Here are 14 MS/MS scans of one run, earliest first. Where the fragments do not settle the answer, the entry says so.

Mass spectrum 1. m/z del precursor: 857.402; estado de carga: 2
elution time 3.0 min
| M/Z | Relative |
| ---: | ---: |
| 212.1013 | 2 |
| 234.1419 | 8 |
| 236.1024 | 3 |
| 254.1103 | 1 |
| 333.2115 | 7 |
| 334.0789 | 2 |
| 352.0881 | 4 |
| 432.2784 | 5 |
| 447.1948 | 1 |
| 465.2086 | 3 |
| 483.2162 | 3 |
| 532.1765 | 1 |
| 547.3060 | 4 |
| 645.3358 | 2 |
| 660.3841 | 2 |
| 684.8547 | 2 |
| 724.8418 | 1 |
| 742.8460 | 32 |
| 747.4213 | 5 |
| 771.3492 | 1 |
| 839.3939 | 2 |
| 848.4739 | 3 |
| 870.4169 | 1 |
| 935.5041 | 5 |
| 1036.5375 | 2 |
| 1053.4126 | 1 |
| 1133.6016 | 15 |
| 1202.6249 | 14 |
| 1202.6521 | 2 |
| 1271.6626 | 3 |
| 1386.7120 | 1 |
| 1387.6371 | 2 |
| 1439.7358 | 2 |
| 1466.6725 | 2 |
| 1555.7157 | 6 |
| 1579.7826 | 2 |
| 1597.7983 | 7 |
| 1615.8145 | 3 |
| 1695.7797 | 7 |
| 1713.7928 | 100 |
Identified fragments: 212.1013 (b3-H2O) | 234.1419 (y2) | 333.2115 (y3) | 334.0789 (PSS[+79.9663]-H2O internal) | 352.0881 (PSS[+79.9663] internal) | 432.2784 (y4) | 483.2162 (b6-H3PO4) | 547.3060 (y5) | 645.3358 (y13-H3PO4++) | 660.3841 (y6) | 742.8460 (y14++) | 747.4213 (y7) | 848.4739 (y8) | 935.5041 (y9) | 1036.5375 (y10) | 1133.6016 (y11) | 1202.6249 (y12-H3PO4) | 1386.7120 (y14-H3PO4) | 1387.6371 (y13) | 1466.6725 (y14-H2O) | 1555.7157 (y15) | 1713.7928 (p)
Candidate peptides:
* GTAPSS[+79.9663]PTSTSLDVVSK: 95%
Elemental formula: C68H117N18O31P

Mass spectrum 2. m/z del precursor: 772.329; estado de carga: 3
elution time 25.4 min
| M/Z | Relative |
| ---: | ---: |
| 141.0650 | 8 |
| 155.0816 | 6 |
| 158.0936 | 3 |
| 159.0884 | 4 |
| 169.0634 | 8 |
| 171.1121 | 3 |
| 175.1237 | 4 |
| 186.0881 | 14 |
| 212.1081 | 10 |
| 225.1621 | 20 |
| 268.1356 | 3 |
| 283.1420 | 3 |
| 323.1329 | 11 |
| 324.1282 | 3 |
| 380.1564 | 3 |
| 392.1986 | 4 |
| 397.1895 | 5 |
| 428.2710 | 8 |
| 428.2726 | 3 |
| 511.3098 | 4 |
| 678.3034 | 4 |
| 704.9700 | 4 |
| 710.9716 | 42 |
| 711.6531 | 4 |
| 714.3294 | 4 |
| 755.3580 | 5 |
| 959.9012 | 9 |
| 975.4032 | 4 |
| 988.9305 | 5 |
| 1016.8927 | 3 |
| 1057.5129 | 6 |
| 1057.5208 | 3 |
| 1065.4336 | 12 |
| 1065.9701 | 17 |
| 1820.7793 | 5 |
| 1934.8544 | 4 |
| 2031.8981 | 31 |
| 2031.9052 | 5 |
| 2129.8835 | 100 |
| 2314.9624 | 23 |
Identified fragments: 155.0816 (PG internal) | 158.0936 (a2) | 169.0634 (b2-NH3) | 186.0881 (b2) | 283.1420 (b3) | 323.1329 (b4-NH3) | 380.1564 (b5-NH3) | 397.1895 (b5) | 428.2726 (y3) | 511.3098 (y4-H3PO4) | 959.9012 (y16++) | 1057.5208 (y9-H3PO4) | 1065.4336 (y19++) | 1934.8544 (y18-H3PO4) | 2031.9052 (y19-H3PO4) | 2129.8835 (y19) | 2314.9624 (p)
Candidate peptides:
* ANPGGPTSSEFDWSTGDT[+79.9663]PRR: 85%
* none of these: 15%
Elemental formula: C94H140N29O38P

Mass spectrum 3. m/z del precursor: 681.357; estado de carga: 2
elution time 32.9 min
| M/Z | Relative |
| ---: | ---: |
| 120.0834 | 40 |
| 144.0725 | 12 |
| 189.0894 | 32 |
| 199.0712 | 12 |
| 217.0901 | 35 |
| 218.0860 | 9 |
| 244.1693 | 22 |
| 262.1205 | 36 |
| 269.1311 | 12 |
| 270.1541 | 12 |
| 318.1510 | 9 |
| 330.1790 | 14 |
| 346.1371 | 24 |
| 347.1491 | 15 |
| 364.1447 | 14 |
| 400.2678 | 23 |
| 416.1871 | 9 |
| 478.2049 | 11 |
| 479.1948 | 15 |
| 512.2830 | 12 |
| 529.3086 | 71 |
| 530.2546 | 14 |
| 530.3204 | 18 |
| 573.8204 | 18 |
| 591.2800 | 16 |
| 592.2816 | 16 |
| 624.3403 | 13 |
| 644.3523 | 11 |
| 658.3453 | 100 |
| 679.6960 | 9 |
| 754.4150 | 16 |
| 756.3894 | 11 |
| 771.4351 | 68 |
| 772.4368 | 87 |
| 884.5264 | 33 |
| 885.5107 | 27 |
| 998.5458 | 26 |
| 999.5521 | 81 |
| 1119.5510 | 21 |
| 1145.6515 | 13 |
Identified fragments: 244.1693 (y2) | 478.2049 (b5) | 591.2800 (b6) | 658.3453 (y6) | 754.4150 (y7-NH3) | 771.4351 (y7) | 884.5264 (y8)
Candidate peptides:
* M[+15.9949]SATAILSVNNPK: 90%
Elemental formula: C57H100N16O20S

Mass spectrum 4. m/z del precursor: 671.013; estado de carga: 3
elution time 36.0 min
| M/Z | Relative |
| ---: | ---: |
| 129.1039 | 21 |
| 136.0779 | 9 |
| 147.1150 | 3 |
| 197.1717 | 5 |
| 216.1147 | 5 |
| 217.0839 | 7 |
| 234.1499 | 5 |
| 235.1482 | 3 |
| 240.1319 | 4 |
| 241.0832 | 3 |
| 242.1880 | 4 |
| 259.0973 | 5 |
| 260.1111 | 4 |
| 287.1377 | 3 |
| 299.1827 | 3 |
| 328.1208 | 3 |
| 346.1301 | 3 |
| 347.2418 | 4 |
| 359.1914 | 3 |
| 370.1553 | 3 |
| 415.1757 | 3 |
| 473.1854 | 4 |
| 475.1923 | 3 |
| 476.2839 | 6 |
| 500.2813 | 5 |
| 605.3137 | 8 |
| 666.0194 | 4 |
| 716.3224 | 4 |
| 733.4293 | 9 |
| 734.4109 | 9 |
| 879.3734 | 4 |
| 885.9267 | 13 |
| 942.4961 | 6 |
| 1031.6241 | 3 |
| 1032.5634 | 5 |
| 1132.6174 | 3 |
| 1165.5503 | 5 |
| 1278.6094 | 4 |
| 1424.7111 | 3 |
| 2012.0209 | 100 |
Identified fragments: 129.1039 (y1-H2O) | 136.0779 (imm Y) | 147.1150 (y1) | 242.1880 (b2) | 605.3137 (y5) | 1132.6174 (y10) | 1165.5503 (b10) | 1278.6094 (b11) | 1424.7111 (y12)
Candidate peptides:
* KISEEEYTNAIKEEISK: 90%
Elemental formula: C87H143N21O33

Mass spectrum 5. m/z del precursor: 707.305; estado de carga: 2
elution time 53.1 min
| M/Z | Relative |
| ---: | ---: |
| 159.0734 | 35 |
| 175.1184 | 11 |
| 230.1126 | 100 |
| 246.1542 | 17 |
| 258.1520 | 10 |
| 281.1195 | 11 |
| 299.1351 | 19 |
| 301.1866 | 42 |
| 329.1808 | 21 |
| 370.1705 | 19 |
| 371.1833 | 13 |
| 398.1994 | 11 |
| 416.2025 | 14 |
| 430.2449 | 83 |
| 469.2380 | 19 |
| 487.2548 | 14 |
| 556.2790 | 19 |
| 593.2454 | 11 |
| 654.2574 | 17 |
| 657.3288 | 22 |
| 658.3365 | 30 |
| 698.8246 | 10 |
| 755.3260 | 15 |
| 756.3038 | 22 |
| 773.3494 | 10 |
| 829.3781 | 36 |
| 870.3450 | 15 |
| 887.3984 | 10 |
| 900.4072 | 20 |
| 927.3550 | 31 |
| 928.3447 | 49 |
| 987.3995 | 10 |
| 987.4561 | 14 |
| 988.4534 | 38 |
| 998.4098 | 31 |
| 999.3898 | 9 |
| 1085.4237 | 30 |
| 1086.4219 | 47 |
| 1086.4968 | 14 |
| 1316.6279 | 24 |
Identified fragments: 159.0734 (b2) | 175.1184 (y1) | 230.1126 (b3) | 246.1542 (y2) | 301.1866 (a4) | 329.1808 (b4) | 398.1994 (b5-H2O) | 430.2449 (y4) | 469.2380 (b6-H2O) | 487.2548 (b6) | 556.2790 (y6-H3PO4) | 654.2574 (y6) | 657.3288 (y7-H3PO4) | 829.3781 (y9-H3PO4) | 870.3450 (y8) | 900.4072 (y10-H3PO4) | 927.3550 (y9) | 987.4561 (y11-H3PO4) | 998.4098 (y10) | 1085.4237 (y11) | 1086.4968 (y12-H3PO4)
Candidate peptides:
* TGAVSAGDTGS[+79.9663]PSAR: 90%
* TGAVSAGDTGSPS[+79.9663]AR: 5%
The site of the modification is ambiguous.
Elemental formula: C52H89N18O26P

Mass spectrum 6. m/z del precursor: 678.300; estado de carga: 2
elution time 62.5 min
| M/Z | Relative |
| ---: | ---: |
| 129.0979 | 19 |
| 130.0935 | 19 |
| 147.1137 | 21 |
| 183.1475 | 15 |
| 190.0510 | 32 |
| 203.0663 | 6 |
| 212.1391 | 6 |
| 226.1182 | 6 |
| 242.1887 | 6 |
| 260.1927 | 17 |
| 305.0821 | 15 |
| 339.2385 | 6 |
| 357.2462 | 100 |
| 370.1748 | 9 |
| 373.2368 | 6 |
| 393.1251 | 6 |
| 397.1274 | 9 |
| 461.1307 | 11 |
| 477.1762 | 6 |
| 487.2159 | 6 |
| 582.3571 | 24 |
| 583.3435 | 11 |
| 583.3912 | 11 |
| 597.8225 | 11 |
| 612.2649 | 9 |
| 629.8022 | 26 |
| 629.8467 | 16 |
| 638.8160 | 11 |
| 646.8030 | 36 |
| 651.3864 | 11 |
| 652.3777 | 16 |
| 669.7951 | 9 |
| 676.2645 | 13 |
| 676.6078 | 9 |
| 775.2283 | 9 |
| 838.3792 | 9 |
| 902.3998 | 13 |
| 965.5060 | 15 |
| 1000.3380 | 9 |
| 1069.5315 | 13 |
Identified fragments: 147.1137 (y1) | 190.0510 (b1) | 203.0663 (DS internal) | 226.1182 (PQ internal) | 260.1927 (y2) | 305.0821 (b2) | 339.2385 (y3-H2O) | 357.2462 (y3) | 461.1307 (b4-H2O) | 582.3571 (y5) | 651.3864 (y6-H3PO4) | 669.7951 (p-NH3++) | 676.2645 (b6-H3PO4)
Candidate peptides:
* [+42.0106]-M[+15.9949]DSSKS[+79.9663]PQPLK: 80%
* [+42.0106]-M[+15.9949]DSS[+79.9663]KSPQPLK: 15%
* [+42.0106]-M[+15.9949]DS[+79.9663]SKSPQPLK: 5%
The site of the modification is ambiguous.

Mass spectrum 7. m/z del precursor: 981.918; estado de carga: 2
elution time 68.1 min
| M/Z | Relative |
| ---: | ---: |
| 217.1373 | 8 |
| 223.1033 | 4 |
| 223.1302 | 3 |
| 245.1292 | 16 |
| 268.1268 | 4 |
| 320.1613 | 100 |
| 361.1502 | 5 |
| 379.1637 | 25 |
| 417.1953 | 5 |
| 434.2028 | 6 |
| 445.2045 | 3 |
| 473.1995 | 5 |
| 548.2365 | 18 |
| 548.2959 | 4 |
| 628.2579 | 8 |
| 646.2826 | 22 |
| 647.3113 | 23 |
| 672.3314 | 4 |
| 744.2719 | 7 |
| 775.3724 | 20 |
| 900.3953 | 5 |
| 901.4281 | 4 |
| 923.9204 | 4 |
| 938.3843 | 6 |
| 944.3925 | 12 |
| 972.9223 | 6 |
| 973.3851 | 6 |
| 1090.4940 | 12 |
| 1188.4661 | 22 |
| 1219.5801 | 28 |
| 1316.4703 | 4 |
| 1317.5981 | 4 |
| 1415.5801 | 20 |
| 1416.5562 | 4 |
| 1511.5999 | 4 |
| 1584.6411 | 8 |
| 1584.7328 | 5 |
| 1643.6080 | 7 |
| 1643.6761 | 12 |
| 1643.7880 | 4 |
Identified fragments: 223.1033 (y2) | 245.1292 (PF internal) | 320.1613 (y3) | 361.1502 (b3-H2O) | 379.1637 (b3) | 434.2028 (y4) | 548.2365 (y6) | 646.2826 (b6-H3PO4) | 647.3113 (y7) | 744.2719 (b6) | 775.3724 (y9) | 938.3843 (b8) | 972.9223 (p-H2O++) | 973.3851 (p-NH3++) | 1090.4940 (b10-H3PO4) | 1188.4661 (b10) | 1219.5801 (y13) | 1317.5981 (b13-H3PO4) | 1415.5801 (b13) | 1511.5999 (b15-H2O) | 1643.6761 (b16)
Candidate peptides:
* YSQPST[+79.9663]PPSYGAVGGNPFG: 55%
* YSQPS[+79.9663]TPPSYGAVGGNPFG: 35%
* YS[+79.9663]QPSTPPSYGAVGGNPFG: 5%
The site of the modification is ambiguous.

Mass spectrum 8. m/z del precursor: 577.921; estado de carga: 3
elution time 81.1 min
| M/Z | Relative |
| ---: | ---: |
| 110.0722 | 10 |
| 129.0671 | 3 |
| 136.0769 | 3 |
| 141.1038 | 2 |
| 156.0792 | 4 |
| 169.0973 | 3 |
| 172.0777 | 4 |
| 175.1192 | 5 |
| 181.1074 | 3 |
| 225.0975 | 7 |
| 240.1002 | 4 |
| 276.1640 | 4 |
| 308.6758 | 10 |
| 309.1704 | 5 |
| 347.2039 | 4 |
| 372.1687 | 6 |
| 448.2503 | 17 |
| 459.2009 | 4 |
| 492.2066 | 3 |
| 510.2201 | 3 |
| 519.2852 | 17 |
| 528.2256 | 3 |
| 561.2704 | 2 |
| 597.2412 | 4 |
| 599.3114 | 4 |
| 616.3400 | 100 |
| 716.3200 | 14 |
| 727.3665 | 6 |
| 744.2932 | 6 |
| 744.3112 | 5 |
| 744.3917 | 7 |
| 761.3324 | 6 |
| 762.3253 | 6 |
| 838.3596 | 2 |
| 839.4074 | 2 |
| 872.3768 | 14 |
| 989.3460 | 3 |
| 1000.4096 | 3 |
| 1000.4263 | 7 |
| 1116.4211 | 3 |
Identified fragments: 110.0722 (imm H) | 136.0769 (imm Y) | 141.1038 (PA-CO internal) | 169.0973 (PA internal) | 175.1192 (y1) | 225.0975 (HS internal) | 276.1640 (y2) | 308.6758 (y6++) | 347.2039 (y3) | 372.1687 (b3) | 448.2503 (y4) | 459.2009 (b4) | 519.2852 (y5) | 528.2256 (b5-H2O) | 599.3114 (y6-NH3) | 616.3400 (y6) | 727.3665 (y7-NH3) | 744.3917 (y7) | 762.3253 (b7-H3PO4) | 1116.4211 (b9)
Candidate peptides:
* YAHSSS[+79.9663]FQQPATATR: 50%
* YAHSS[+79.9663]SFQQPATATR: 45%
The site of the modification is ambiguous.

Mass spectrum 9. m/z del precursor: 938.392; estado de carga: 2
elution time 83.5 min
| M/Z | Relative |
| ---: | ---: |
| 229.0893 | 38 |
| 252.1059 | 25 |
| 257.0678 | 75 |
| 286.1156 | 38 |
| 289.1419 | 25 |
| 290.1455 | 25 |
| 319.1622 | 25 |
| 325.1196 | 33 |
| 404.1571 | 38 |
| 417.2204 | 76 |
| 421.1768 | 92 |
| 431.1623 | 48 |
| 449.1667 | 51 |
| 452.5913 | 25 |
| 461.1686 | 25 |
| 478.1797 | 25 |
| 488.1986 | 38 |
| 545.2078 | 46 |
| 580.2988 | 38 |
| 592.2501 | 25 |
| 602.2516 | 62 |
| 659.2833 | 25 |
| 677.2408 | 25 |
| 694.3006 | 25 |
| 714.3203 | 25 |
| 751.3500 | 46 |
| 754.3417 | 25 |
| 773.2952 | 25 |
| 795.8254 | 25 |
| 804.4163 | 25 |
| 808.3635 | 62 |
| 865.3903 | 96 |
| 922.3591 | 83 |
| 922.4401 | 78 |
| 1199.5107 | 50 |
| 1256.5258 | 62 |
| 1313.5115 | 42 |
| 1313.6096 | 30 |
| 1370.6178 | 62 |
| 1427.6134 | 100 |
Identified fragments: 229.0893 (b4) | 286.1156 (b5) | 417.2204 (y4) | 431.1623 (b6-H2O) | 545.2078 (b8-H2O) | 751.3500 (y8) | 773.2952 (b12-H2O) | 795.8254 (y19++) | 808.3635 (y9) | 865.3903 (y10) | 1199.5107 (y14) | 1256.5258 (y15) | 1427.6134 (y18)
Candidate peptides:
* GGGGGYGGGGGGYGGGGGGYGGQR: 90%
Elemental formula: C76H106N28O29

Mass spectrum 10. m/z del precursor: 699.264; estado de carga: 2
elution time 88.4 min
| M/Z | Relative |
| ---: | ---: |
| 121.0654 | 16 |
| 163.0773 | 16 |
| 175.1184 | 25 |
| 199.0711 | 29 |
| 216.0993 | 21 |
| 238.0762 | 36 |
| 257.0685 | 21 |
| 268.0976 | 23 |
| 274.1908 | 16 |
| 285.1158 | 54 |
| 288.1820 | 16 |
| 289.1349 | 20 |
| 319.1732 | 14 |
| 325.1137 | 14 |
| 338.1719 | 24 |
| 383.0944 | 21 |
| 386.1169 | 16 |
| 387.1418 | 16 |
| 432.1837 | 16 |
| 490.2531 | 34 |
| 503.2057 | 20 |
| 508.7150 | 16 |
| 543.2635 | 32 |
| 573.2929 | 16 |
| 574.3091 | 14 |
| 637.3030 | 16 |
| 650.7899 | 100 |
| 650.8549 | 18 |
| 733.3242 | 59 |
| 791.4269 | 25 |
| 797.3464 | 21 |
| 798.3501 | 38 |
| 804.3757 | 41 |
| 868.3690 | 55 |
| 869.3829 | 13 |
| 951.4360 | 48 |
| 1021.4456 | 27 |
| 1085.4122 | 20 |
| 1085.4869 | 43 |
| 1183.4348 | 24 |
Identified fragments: 175.1184 (y1) | 199.0711 (b2-NH3) | 216.0993 (b2) | 274.1908 (y2) | 285.1158 (b3-H3PO4) | 383.0944 (b3) | 432.1837 (b4-H3PO4) | 490.2531 (y4) | 637.3030 (y5) | 804.3757 (y7-CH4SO) | 868.3690 (y7) | 951.4360 (y8-CH4SO)
Candidate peptides:
* SQS[+79.9663]FAC[+57.0215]M[+15.9949]SEVR: 98%
Elemental formula: C52H85N16O23PS2

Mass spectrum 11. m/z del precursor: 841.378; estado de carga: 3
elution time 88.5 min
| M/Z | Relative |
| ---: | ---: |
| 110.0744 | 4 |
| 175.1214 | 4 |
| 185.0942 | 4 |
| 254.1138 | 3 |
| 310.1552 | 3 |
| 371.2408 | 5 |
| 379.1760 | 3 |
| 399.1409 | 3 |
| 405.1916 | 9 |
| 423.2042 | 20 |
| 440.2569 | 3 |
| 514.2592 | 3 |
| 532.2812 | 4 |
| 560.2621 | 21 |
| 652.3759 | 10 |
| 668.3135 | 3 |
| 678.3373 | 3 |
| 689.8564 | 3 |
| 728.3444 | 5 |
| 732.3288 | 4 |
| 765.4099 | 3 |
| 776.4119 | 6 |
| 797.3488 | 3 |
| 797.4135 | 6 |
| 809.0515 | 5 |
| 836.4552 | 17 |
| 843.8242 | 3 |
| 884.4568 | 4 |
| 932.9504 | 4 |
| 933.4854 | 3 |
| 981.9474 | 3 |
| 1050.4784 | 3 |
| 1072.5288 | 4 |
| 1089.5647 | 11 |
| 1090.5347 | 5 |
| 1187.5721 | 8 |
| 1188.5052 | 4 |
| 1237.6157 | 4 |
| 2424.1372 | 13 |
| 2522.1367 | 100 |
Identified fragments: 110.0744 (imm H) | 175.1214 (y1) | 185.0942 (b2) | 310.1552 (ATH internal) | 371.2408 (y3) | 405.1916 (b4-H2O) | 423.2042 (b4) | 440.2569 (y4-H2O) | 560.2621 (b5) | 652.3759 (y6) | 668.3135 (b13++) | 678.3373 (y13-NH3++) | 728.3444 (b7) | 765.4099 (y16-H3PO4++) | 836.4552 (y8) | 843.8242 (b16++) | 932.9504 (y19-H3PO4++) | 981.9474 (y19++) | 1050.4784 (y20++) | 1089.5647 (y11-H3PO4) | 1187.5721 (y11) | 1237.6157 (b13-H3PO4) | 2522.1367 (p)
Candidate peptides:
* [+42.0106]-AATHHPAS[+79.9663]PTGGKPSS[+79.9663]PSPPSPVR: 75%
* [+42.0106]-AATHHPAS[+79.9663]PTGGKPS[+79.9663]SPSPPSPVR: 10%
* none of these: 15%
The site of the modification is ambiguous.

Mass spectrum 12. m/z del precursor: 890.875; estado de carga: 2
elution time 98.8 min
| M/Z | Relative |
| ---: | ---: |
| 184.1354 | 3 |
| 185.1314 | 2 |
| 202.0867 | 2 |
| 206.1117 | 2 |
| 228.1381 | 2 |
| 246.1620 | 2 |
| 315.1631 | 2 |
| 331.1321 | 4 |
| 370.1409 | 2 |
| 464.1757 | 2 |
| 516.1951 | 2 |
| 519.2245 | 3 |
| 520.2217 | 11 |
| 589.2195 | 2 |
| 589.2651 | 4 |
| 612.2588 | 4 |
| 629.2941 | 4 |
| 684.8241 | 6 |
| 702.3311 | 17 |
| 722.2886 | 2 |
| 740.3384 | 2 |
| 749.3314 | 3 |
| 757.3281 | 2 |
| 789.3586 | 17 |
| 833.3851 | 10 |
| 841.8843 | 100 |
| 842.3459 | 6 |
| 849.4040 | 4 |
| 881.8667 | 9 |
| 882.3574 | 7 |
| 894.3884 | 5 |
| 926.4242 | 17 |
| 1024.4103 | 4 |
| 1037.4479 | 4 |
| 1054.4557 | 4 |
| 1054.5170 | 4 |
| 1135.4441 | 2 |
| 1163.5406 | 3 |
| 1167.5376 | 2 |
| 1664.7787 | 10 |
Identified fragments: 516.1951 (b5) | 520.2217 (y4) | 612.2588 (b6-NH3) | 629.2941 (b6) | 684.8241 (y12-H3PO4++) | 702.3311 (y6-H3PO4) | 789.3586 (y7-H3PO4) | 841.8843 (p-H3PO4++) | 881.8667 (p-H2O++) | 882.3574 (p-NH3++) | 926.4242 (y8-H3PO4) | 1024.4103 (y8) | 1135.4441 (y9-NH3) | 1163.5406 (b11-H3PO4)
Candidate peptides:
* GQESNLQHSLS[+79.9663]C[+57.0215]NAR: 90%
* GQESNLQHS[+79.9663]LSC[+57.0215]NAR: 10%
The site of the modification is ambiguous.
Elemental formula: C66H110N25O29PS

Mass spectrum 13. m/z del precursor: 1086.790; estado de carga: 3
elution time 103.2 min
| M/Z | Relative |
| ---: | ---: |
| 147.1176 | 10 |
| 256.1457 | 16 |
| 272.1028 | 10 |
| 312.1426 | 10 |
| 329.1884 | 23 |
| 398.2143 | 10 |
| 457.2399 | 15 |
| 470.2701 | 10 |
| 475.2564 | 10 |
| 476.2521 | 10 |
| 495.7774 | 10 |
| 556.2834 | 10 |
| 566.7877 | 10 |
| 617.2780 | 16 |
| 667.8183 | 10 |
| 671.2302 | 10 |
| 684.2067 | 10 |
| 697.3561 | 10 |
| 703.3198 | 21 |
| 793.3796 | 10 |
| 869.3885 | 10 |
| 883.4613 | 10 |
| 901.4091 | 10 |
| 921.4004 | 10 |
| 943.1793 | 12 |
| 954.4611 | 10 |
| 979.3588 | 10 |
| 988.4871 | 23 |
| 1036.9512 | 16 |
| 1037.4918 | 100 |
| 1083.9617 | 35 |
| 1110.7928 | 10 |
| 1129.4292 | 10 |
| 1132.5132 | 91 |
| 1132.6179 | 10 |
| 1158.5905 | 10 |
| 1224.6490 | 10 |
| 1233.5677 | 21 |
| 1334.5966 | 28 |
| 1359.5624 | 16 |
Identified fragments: 329.1884 (y3-H2O) | 398.2143 (b3) | 556.2834 (b5) | 617.2780 (y11++) | 667.8183 (y12++) | 703.3198 (y13++) | 901.4091 (y17-H3PO4++) | 921.4004 (y8) | 1132.5132 (y10) | 1233.5677 (y11) | 1334.5966 (y12) | 1359.5624 (b13)
Candidate peptides:
* FLHASTDSEEGANS[+79.9663]PTEATTPNQESTEEAK: 70%
* FLHASTDSEEGANSPT[+79.9663]EATTPNQESTEEAK: 15%
* none of these: 15%
The site of the modification is ambiguous.

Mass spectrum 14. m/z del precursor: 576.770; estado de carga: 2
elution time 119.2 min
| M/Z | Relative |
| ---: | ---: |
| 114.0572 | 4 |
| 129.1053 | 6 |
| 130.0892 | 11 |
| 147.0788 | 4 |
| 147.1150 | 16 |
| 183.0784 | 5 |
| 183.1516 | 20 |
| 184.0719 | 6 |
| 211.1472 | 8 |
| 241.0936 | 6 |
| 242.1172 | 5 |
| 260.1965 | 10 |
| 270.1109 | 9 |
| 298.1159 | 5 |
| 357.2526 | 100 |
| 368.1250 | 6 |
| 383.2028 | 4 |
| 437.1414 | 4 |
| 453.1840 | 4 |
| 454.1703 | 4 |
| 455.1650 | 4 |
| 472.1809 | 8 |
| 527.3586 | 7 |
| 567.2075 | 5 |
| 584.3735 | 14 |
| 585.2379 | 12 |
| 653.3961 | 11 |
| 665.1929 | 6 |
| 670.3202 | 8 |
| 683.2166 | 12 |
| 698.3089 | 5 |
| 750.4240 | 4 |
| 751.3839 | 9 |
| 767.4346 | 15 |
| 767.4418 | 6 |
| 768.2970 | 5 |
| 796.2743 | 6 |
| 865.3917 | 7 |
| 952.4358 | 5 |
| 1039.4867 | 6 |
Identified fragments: 114.0572 (b1) | 130.0892 (y1-NH3) | 147.1150 (y1) | 183.0784 (b2-H2O) | 183.1516 (IP-CO internal) | 211.1472 (IP internal) | 260.1965 (y2) | 270.1109 (b3-H2O) | 357.2526 (y3) | 527.3586 (y5) | 584.3735 (y6) | 585.2379 (b7-H3PO4) | 653.3961 (y7-H3PO4) | 665.1929 (b7-H2O) | 683.2166 (b7) | 698.3089 (b8-H3PO4) | 751.3839 (y7) | 767.4418 (y8-H3PO4) | 768.2970 (a8) | 796.2743 (b8) | 952.4358 (y9) | 1039.4867 (y10)
Candidate peptides:
* [+42.0106]-ASSNS[+79.9663]GGIPIK: 95%
Elemental formula: C45H78N13O20P

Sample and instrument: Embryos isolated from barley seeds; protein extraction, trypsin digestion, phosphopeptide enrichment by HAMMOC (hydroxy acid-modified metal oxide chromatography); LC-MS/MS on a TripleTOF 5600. Peptides were generated by digestion with trypsin. The data come from TripleTOF 5600.